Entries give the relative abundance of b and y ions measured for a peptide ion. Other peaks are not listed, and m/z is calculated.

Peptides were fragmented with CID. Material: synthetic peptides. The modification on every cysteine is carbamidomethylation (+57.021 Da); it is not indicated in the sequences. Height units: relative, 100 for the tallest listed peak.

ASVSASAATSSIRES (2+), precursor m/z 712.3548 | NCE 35
850.43  100 <y8+>
779.39  74 <y7+>
1008.50  72 <y10+>
921.46  55 <y9+>
659.83  52 <b14++>
678.34  50 <y6+>
391.19  39 <y3+>
591.31  32 <y5+>
633.32  29 <y13++>
1079.53  23 <y11+>
574.28  20 <b7+>
1166.56  18 <y12+>
583.79  17 <y12++>
645.32  16 <b8+>
1189.62  14 <b13+>
595.31  13 <b13++>
504.28  13 <y4+>
746.37  12 <b9+>
833.40  11 <b10+>
1033.52  10 <b12+>
676.84  9 <y14++>
503.25  9 <b6+>
416.21  8 <b5+>
345.18  4 <b4+>
540.27  4 <y11++>
920.43  3 <b11+>
235.09  2 <y2+>
258.14  1 <b3+>
1265.63  1 <y13+>
461.24  1 <y9++>
390.20  1 <y7++>
425.72  1 <y8++>

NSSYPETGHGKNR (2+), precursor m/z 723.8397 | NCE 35
995.50  100 <y9+>
498.25  44 <y9++>
474.28  19 <y4+>
769.41  18 <y7+>
579.76  17 <b11++>
579.79  17 <y10++>
666.82  17 <y12++>
668.36  15 <y6+>
1158.52  10 <b11+>
1158.57  10 <y10+>
623.30  9 <y11++>
611.34  9 <y5+>
973.40  8 <b9+>
898.45  8 <y8+>
678.27  5 <b6+>
289.11  4 <b3+>
289.16  4 <y2+>
417.26  3 <y3+>
385.21  3 <y7++>
636.78  3 <b12++>
452.18  3 <b4+>
836.34  3 <b8+>
1245.60  3 <y11+>
449.73  3 <y8++>
779.32  2 <b7+>
549.23  1 <b5+>
1272.56  1 <b12+>

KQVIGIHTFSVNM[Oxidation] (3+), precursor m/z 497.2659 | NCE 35
662.87  100 <b12++>
605.85  30 <b11++>
556.32  17 <b10++>
280.10  9 <y2+>
166.05  7 <y1+>
469.31  6 <b4+>
681.35  5 <y12++>
512.80  5 <b9++>
388.74  3 <b7++>
639.42  2 <b6+>
482.73  2 <y8++>
466.20  1 <y4+>
439.27  1 <b8++>
379.16  1 <y3+>
567.78  1 <y10++>
617.32  1 <y11++>
714.31  1 <y6+>
426.19  1 <y7++>
511.24  1 <y9++>
526.33  1 <b5+>
356.23  1 <b3+>
320.21  1 <b6++>
235.16  1 <b4++>
776.48  1 <b7+>
257.16  1 <b2+>
877.53  1 <b8+>
1024.59  1 <b9+>
851.37  1 <y7+>
1210.69  1 <b11+>

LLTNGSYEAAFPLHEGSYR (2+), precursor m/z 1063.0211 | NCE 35
958.47  100 <y8+>
1105.54  40 <y9+>
1176.58  22 <y10+>
949.94  21 <y17++>
1247.62  21 <y11+>
748.34  15 <y6+>
1376.66  14 <y12+>
611.28  9 <y5+>
1377.70  8 <b13+>
482.24  8 <y4+>
899.41  8 <y16++>
1539.72  8 <y13+>
1514.76  7 <b14+>
1167.57  6 <b11+>
1643.81  6 <b15+>
749.38  5 <b7+>
861.42  5 <y7+>
842.39  5 <y15++>
1020.50  5 <b10+>
1683.78  3 <y15+>
1006.48  3 <y18++>
1626.75  3 <y14+>
894.43  3 <b17++>
1950.92  2 <b18+>
878.43  2 <b8+>
1787.86  1 <b17+>
770.36  1 <y13++>
813.88  1 <y14++>
425.21  1 <y3+>
1797.82  1 <y16+>
1898.87  1 <y17+>
588.79  1 <y10++>
338.18  1 <y2+>
624.31  1 <y11++>
499.29  1 <b5+>
553.27  1 <y9++>
757.89  1 <b14++>
1264.62  1 <b12+>
586.32  1 <b6+>
822.41  1 <b15++>
328.22  1 <b3+>
442.27  1 <b4+>

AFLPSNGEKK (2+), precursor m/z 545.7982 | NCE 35
759.40  100 <y7+>
436.75  37 <y8++>
219.11  28 <b2+>
380.20  11 <y7++>
332.20  10 <b3+>
872.48  9 <y8+>
275.21  5 <y2+>
816.39  5 <b8+>
510.28  4 <y9++>
662.35  3 <y6+>
944.48  2 <b9+>
516.28  2 <b5+>
575.31  2 <y5+>
461.27  1 <y4+>
429.25  1 <b4+>
472.75  1 <b9++>
288.16  1 <y5++>
630.32  1 <b6+>
404.25  1 <y3+>
331.68  1 <y6++>
687.35  1 <b7+>
1019.55  1 <y9+>